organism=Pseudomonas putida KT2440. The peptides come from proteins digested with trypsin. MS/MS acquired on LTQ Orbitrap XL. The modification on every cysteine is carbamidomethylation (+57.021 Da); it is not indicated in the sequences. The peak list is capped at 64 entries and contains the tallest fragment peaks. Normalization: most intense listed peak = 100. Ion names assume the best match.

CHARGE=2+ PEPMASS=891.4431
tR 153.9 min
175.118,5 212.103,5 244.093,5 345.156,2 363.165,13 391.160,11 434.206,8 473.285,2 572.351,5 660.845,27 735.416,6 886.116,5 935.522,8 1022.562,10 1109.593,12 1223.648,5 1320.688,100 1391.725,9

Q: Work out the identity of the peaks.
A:
- 175.118: y1
- 212.103: PN internal
- 244.093: b3
- 363.165: a4
- 391.160: b4
- 473.285: y4
- 572.351: y5
- 660.845: y12(2+)
- 735.416: y6
- 935.522: y8
- 1022.562: y9
- 1109.593: y10
- 1320.688: y12
- 1391.725: y13

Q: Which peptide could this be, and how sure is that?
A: ADGFAPNSSSLYVNAIR (99%)

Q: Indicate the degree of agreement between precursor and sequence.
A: The calculated m/z equals 891.4445; accordingly, the error equals -1.6 ppm.

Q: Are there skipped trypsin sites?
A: No missed sites.

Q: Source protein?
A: Site-specific recombinase, phage integrase family (PP_2841, Q88J08), residues 52 to 68.